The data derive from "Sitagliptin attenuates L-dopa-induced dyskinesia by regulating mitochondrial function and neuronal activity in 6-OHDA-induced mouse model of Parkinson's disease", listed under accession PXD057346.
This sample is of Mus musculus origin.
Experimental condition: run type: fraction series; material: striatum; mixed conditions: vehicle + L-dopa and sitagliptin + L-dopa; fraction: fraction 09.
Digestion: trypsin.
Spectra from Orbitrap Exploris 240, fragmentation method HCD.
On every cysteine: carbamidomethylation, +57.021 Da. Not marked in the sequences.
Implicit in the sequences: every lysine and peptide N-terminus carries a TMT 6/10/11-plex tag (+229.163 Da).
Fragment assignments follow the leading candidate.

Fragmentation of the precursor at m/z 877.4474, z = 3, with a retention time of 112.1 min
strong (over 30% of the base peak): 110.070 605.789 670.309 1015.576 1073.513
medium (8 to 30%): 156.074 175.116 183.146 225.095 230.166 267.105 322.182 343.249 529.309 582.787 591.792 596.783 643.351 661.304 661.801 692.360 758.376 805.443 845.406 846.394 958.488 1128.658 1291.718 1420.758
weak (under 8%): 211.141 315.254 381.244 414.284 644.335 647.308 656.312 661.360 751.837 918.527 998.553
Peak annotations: 175.116: y1+ +R, 322.182: y2+ +F, 692.360: y6+, 805.443: y7+ +L, 918.527: y8+ +I, 1015.576: y9+ +P, 1128.658: y10+ +L, 1291.718: y11+ +Y, 1420.758: y12+ +E, 343.249: b1+ +I, 414.284: b2+ +A, 529.309: b3+ +N(+0.98), 644.335: b4+ +D, 758.376: b5+ +N, 845.406: b6+ +S, 958.488: b7+ +L, 1073.513: b8+ +N(+0.98), 605.789: b9++ +H, 670.309: b10++ +E, 751.837: b11++ +Y, 998.553: y9-NH3+, 596.783: b9-H2O++, 661.304: b10-H2O++, 661.801: b10-NH3++, 315.254: a1+, 183.146: int. LP-CO, 211.141: int. LP, 267.105: int. HE, 381.244: int. PILG, 110.070: imm. H, 230.166: cleaved tag
Candidate: IAN(+0.98)DNSLN(+0.98)HEYLPILGLAEFR (prob. 0.90); IANDN(+0.98)SLN(+0.98)HEYLPILGLAEFR (prob. 0.10)
Formula: C116[13C]4H185N28[15N]O37
Calculated mass: 2629.3591 Da
Protein: Aspartate aminotransferase, cytoplasmic (Got1, P05201)
Location: 61-81
Organism: Mus musculus
Precursor neutral mass: 2629.320 Da
Order not fixed by the main ion series: G16-E19